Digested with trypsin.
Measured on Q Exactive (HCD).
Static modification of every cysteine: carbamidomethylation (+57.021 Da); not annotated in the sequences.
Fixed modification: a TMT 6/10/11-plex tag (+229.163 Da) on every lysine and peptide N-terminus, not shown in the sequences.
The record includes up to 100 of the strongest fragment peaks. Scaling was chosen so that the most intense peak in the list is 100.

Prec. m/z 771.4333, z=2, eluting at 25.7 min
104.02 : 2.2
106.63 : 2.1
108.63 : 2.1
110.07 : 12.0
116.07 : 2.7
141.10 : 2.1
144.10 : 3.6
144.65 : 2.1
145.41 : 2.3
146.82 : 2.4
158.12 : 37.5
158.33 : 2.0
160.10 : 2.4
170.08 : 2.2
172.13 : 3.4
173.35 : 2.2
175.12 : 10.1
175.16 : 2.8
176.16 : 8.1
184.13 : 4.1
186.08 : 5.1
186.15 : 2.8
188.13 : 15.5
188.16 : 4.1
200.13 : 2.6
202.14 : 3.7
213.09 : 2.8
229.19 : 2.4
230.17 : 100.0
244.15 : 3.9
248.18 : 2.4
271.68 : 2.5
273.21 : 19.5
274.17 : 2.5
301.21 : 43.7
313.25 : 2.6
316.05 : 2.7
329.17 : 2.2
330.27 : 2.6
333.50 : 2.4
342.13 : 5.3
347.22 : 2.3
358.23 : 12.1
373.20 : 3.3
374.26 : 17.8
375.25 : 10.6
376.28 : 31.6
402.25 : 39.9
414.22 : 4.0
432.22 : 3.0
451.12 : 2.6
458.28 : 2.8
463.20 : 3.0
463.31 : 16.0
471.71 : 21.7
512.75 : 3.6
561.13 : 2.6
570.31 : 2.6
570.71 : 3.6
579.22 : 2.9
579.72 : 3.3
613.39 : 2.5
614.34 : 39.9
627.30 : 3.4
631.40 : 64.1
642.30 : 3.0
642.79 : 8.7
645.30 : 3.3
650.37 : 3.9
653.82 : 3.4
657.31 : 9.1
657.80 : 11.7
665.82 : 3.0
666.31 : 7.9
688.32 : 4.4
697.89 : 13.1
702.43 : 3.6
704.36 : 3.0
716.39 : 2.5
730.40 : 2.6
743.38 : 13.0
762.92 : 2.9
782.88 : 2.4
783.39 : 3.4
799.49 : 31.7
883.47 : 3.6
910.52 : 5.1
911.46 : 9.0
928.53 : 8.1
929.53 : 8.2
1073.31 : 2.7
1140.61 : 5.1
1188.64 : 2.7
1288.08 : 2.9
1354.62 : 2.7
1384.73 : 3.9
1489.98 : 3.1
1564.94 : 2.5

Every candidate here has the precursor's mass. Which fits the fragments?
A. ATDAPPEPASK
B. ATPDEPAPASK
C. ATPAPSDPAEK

B, ATPDEPAPASK.

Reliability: high
Assigned peaks: 376.28 y1, 463.31 y2, 631.40 y4, 702.43 y5, 799.49 y6, 928.53 y7, 1140.61 y9, 301.21 b1, 402.25 b2, 614.34 b4, 743.38 b5, 911.46 b7, 613.39 y4-H2O, 910.52 y7-H2O, 273.21 a1, 374.26 a2, 883.47 a7, 762.92 parent-NH3^2+, 213.09 int PD, 342.13 int PDE, 230.17 intact tag, 929.53 y7 isotope